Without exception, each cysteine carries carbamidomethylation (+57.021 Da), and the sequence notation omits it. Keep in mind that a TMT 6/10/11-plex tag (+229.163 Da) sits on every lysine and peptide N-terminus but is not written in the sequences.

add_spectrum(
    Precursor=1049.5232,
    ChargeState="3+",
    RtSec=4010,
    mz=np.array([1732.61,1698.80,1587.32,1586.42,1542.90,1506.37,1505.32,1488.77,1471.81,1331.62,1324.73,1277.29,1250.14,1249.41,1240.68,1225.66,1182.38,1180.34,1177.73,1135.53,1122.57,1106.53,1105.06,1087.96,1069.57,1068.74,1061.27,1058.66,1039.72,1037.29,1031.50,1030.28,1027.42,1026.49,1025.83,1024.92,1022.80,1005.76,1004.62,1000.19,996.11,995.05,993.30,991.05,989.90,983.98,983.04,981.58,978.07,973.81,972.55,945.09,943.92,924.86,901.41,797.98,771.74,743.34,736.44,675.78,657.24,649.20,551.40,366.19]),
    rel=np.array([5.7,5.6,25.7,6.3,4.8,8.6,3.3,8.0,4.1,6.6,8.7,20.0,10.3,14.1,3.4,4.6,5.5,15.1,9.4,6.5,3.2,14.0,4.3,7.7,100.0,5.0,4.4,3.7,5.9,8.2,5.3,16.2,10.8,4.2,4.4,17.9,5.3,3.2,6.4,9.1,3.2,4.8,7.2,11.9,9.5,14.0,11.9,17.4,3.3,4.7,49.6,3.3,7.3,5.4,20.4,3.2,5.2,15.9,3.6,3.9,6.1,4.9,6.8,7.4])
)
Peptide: TAPTSTIAPGVVM[+15.9949]ASS[+79.9663]PALPTQPAEEAAR
Chance of being right: 75%
Alternatives: TAPTSTIAPGVVM[+15.9949]AS[+79.9663]SPALPTQPAEEAAR 15%
Positional isomers that this scan does not fully resolve.
Source protein: Cyclic AMP-responsive element-binding protein 1 (CREB1, P16220); Position in protein: 242-270; Organism: Homo sapiens; Neutral mass: 3145.548 Da
Identified fragments, assuming the first: 743.34 y7; 675.78 y13 2+; 1180.34 y23 2+; 901.41 b7; 1225.66 b11; 1471.81 b13; 1542.90 b14; 983.04 b18 2+; 1698.80 b16-H3PO4; 972.55 b8 or y9; 1069.57 b9 or y10; 1324.73 b12 or y26 2+

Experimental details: The origin of the sample is Homo sapiens. The sample: strain: HEK293T; material: cells; extract: phosphopeptide enrichment (Fe-NTA); fraction: 6. The proteins had been digested by trypsin. The instrument was Orbitrap Fusion Lumos, and the fragmentation method was CID. Fragment m/z values are accurate only to about 0.5.